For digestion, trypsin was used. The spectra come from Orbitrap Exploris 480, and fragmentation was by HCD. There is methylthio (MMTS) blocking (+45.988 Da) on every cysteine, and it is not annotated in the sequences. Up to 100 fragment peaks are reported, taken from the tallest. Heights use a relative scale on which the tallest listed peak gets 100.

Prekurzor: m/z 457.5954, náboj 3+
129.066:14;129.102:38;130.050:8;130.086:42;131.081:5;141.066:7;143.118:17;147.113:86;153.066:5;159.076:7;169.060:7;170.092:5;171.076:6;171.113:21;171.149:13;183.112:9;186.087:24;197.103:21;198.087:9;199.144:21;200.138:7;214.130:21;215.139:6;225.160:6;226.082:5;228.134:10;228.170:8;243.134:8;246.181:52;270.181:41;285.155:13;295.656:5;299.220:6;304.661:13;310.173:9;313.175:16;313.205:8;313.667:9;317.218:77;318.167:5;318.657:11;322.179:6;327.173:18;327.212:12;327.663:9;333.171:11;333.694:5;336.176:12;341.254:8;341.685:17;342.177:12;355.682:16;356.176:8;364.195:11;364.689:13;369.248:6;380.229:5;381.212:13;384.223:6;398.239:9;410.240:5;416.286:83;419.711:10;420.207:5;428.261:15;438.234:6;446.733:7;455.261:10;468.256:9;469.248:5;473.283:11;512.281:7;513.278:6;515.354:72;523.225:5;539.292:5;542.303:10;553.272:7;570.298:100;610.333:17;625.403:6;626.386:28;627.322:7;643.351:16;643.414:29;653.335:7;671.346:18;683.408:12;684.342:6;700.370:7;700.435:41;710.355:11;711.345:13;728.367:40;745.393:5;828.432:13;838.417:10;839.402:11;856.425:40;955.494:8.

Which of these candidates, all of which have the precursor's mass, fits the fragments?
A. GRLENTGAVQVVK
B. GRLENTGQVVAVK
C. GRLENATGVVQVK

Option B. How many b and y ions does each candidate match? 11 for A, 16 for B and 5 for C.

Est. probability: 0.99
Fragment matches: 129.102 [y1-H2O] | 130.086 [y1-NH3] | 131.081 [int. TG-CO] | 141.066 [int. TG-H2O] | 143.118 [int. VA-CO] | 147.113 [y1] | 159.076 [int. TG] | 171.113 [int. VA] | 171.149 [int. VV-CO] | 186.087 [int. GQ] | 197.103 [b2-NH3] | 199.144 [int. VV] | 200.138 [int. QV-CO] | 214.130 [b2] | 215.139 [int. LE-CO] | 228.134 [int. QV] | 228.170 [y2-H2O] | 243.134 [int. LE] | 246.181 [y2] | 270.181 [int. VVA] | 285.155 [int. GQV] | 299.220 [a3] | 317.218 [y3] | 327.173 [b6-H2O++] | 327.212 [b3] | 327.663 [b6-NH3++] | 336.176 [b6++] | 355.682 [b7-H2O++] | 356.176 [b7-NH3++] | 364.689 [b7++] | 369.248 [int. VVAV] | 384.223 [int. GQVV] | 398.239 [int. QVVA] | 416.286 [y4] | 419.711 [b8-H2O++] | 420.207 [b8-NH3++] | 469.248 [b9-H2O++] | 513.278 [int. RLEN] | 515.354 [y5] | 542.303 [a5] | 553.272 [b5-NH3] | 570.298 [b5] | 626.386 [y6-NH3] | 643.351 [a6] | 643.414 [y6] | 653.335 [b6-H2O] | 671.346 [b6] | 683.408 [y7-NH3] | 700.370 [a7] | 700.435 [y7] | 710.355 [b7-H2O] | 711.345 [b7-NH3] | 728.367 [b7] | 828.432 [a8] | 838.417 [b8-H2O] | 839.402 [b8-NH3] | 856.425 [b8] | 955.494 [b9]